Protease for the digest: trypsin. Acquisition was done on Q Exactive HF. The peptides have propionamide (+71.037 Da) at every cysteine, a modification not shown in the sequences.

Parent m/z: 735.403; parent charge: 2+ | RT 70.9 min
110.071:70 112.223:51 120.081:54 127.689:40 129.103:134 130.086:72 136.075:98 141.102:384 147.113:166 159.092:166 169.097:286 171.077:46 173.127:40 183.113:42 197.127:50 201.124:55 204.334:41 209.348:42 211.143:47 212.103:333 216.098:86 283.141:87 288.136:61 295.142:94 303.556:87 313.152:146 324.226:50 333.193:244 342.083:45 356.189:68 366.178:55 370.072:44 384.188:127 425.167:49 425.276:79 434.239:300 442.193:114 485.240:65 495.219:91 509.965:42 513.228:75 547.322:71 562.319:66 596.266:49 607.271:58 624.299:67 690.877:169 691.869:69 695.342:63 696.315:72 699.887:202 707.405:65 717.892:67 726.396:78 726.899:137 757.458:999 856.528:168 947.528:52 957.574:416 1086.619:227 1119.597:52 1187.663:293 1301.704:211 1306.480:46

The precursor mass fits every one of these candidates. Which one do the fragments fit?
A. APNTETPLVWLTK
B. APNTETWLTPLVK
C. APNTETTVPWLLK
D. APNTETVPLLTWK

D (APNTETVPLLTWK).

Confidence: near certain
Assigned peaks: y1-H2O (129.10) | y1-NH3 (130.09) | a2 (141.10) | y1 (147.11) | immonium W (159.09) | b2 (169.10) | int. TV-CO (173.13) | int. TV-H2O (183.11) | int. VP (197.13) | int. TV (201.12) | int. PL (211.14) | int. PN (212.10) | int. NT (216.10) | b3 (283.14) | int. TW (288.14) | int. PNT-H2O (295.14) | int. PNT (313.15) | int. PLL (324.23) | y2 (333.19) | b4-H2O (366.18) | b4 (384.19) | int. PLLT (425.28) | y3 (434.24) | int. PNTE (442.19) | b5-H2O (495.22) | b5 (513.23) | y4 (547.32) | b6-H2O (596.27) | y12-H2O(2+) (690.88) | b7-H2O (695.34) | b7-NH3 (696.32) | y12(2+) (699.89) | p-H2O(2+) (726.40) | p-NH3(2+) (726.90) | y6 (757.46) | y7 (856.53) | y8 (957.57) | y9 (1086.62) | b11-H2O (1119.60) | y10 (1187.66) | y11 (1301.70)